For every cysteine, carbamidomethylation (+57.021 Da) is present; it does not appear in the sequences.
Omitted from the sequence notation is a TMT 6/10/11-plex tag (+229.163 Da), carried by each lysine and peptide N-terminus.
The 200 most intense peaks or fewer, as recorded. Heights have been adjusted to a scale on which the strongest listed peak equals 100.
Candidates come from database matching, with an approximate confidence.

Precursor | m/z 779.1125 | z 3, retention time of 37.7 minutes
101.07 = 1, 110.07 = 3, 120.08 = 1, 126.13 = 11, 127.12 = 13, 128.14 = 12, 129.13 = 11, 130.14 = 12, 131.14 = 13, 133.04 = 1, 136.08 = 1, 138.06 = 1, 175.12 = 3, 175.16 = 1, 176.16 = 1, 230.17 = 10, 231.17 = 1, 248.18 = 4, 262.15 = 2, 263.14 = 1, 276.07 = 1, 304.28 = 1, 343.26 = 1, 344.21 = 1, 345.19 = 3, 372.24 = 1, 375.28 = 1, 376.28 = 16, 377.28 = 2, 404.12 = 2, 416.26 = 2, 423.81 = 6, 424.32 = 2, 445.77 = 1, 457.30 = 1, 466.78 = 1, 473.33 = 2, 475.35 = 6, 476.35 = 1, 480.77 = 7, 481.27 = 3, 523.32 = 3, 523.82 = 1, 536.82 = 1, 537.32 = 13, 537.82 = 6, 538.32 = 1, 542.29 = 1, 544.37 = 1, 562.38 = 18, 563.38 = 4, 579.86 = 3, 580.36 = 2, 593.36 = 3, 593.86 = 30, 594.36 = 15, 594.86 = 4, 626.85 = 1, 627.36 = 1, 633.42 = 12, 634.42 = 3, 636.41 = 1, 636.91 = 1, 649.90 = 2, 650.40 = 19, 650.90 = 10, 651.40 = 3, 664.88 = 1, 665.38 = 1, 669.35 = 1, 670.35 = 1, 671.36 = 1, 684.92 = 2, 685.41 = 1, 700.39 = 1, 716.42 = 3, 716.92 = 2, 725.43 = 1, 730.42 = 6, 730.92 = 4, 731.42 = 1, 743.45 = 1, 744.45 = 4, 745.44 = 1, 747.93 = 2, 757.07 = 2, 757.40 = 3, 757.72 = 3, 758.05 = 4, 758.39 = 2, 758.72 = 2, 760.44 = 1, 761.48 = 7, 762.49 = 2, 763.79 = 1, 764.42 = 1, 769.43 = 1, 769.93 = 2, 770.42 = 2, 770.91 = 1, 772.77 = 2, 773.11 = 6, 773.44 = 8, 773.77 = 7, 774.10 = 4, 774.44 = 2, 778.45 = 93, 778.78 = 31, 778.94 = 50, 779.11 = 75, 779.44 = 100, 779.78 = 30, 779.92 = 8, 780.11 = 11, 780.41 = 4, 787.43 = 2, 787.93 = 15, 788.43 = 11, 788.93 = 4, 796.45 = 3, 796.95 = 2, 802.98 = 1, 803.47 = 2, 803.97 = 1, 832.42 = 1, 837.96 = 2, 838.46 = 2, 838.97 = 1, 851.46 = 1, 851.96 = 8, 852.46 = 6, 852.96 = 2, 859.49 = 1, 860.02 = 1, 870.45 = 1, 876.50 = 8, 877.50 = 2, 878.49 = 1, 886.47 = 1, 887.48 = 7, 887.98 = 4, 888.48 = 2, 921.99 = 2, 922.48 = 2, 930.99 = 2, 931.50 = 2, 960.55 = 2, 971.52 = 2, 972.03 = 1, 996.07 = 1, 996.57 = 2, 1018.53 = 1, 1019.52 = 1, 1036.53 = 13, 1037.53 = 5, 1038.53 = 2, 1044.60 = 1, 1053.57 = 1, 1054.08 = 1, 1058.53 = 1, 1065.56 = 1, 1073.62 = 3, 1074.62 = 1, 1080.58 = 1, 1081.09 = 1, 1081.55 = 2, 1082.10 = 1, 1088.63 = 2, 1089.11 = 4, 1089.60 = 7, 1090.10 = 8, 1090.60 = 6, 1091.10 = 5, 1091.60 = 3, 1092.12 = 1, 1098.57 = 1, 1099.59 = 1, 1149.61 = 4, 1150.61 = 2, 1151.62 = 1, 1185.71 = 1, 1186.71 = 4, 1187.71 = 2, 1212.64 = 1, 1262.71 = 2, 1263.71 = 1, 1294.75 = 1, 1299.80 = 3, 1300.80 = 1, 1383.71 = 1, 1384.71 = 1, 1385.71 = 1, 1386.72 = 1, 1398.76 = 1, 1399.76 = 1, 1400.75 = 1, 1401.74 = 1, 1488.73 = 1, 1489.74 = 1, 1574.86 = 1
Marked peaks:
  376.28 y1 +K
  475.35 y2 +V
  562.38 y3 +S
  633.42 y4 +A
  761.48 y5 +Q
  876.50 y6 +D
  1036.53 y7 +C
  1149.61 y8 +I
  1262.71 y9 +L
  996.07 y13^2+
  345.19 b1 +D
  416.26 b3^2+ +KE
  960.55 b4 +E
  480.77 b4^2+
  1073.62 b5 +I
  537.32 b5^2+
  1186.71 b6 +L
  593.86 b6^2+
  1299.80 b7 +I
  650.40 b7^2+
  730.42 b8^2+ +C
  1574.86 b9 +D
  787.93 b9^2+
  851.96 b10^2+ +Q
  887.48 b11^2+ +A
  930.99 b12^2+ +S
  544.37 y3-18
  744.45 y5-17
  372.24 y5-18^2+
  1018.53 y7-18
  1019.52 y7-17
  921.99 b12-18^2+
  922.48 b12-17^2+
  971.52 b13-18^2+
  773.11 p-18^3+
  779.11 p^3+
  276.07 internal-CD
  404.12 internal-CDQ
  101.07 Imm-Q
  133.04 Imm-C(cam)
  230.17 cleaved tag
  126.13 tag reporter
  127.12 tag reporter
  128.14 tag reporter
  129.13 tag reporter
  130.14 tag reporter
  131.14 tag reporter
  231.17 cleaved tag M+1
  377.28 y1 M+1
  476.35 y2 M+1
  537.82 b5^2+ M+1
  538.32 b5^2+ M+2
  563.38 y3 M+1
  594.36 b6^2+ M+1
  594.86 b6^2+ M+2
  634.42 y4 M+1
  650.90 b7^2+ M+1
  651.40 b7^2+ M+2
  730.92 b8^2+ M+1
  731.42 b8^2+ M+2
  762.49 y5 M+1
  773.44 p-18^3+ M+1
  773.77 p-18^3+ M+2
  774.10 p-18^3+ M+3
  779.44 p^3+ M+1
  779.78 p^3+ M+2
  780.11 p^3+ M+3
  788.43 b9^2+ M+1
  788.93 b9^2+ M+2
  852.46 b10^2+ M+1
  852.96 b10^2+ M+2
  877.50 y6 M+1
  887.98 b11^2+ M+1
  888.48 b11^2+ M+2
  931.50 b12^2+ M+1
  972.03 b13-18^2+ M+1
  996.57 y13^2+ M+1
  1037.53 y7 M+1
  1038.53 y7 M+2
  1074.62 b5 M+1
  1150.61 y8 M+1
  1151.62 y8 M+2
  1187.71 b6 M+1
  1263.71 y9 M+1
  1300.80 b7 M+1
Possible sequences:
* DKEEILICDQASVK (high)
Modified residues: only the fixed ones
Precursor error: +3.6 ppm
Explained intensity: 64%
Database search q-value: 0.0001
From protein: Ubiquilin-4 (Ubqln4, D4A3P1)
Residues whose order the peaks leave open: K2-E3

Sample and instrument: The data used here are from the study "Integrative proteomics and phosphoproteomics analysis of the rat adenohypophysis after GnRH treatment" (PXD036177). Source species: Rattus norvegicus. The sample: material: adenohypophysis; multiplexed conditions: negative control and GnRH (gonadorelin) treated. Proteolytic enzyme: trypsin. MS instrument: Q Exactive HF | fragmentation: HCD.